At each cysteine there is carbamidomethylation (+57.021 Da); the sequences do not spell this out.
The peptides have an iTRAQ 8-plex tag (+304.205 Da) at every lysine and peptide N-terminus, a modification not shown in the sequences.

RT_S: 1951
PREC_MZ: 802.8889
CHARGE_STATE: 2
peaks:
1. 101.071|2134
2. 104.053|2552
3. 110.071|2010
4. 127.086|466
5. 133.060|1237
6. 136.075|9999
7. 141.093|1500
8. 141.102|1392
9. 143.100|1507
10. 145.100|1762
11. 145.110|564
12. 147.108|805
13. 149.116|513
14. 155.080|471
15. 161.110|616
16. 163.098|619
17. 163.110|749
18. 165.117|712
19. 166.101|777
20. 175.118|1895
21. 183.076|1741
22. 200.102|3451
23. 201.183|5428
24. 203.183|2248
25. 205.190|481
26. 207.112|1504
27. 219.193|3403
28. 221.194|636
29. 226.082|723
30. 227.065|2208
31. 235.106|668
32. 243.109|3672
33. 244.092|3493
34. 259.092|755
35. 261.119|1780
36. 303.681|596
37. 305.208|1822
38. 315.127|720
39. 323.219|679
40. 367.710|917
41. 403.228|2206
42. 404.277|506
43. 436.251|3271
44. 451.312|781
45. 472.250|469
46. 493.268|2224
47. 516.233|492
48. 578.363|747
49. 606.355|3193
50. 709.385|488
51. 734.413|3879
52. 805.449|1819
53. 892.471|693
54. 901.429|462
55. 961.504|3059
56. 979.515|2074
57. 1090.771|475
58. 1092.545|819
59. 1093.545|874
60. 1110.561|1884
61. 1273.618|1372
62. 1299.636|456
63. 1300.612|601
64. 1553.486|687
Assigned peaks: 133.06 is y1 +N, 261.12 is y2 +Q, 436.25 is b1 +M, 493.27 is b2 +G, 606.36 is b3 +L, 734.41 is b4 +Q, 805.45 is b5 +A, 979.52 is b7 +SS, 1110.56 is b8 +M, 1273.62 is b9 +Y, 243.11 is y2-18, 244.09 is y2-17, 315.13 is y3-17, 961.50 is b7-18, 1092.55 is b8-18, 578.36 is a3, 200.10 is QA internal, 207.11 is YA-28 internal, 235.11 is YA internal, 101.07 is immonium Q, 104.05 is immonium M, 136.08 is immonium Y, 1093.55 is b8-18 M+1
Candidate: MGLQASSMYAQN
Posterior probability: 0.99
PTMs: only the fixed ones
Elemental formula: C60[13C]7H109N18[15N]O22S2
Precursor mass error: -0.5 ppm
Backbone bonds with an ion: 10 of 11
Peptide ends: one end was not made by the enzyme

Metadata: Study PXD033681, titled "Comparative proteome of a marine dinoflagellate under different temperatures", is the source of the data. Taxonomy: Prorocentrum donghaiense. The sample: material: cells; medium: K medium in filtered seawater (30 psu); itraq mix: 19, 22, 25 and 28 °C, two biological replicates each. The protease here was trypsin. Fragmentation was carried out by HCD, with Q Exactive as the instrument.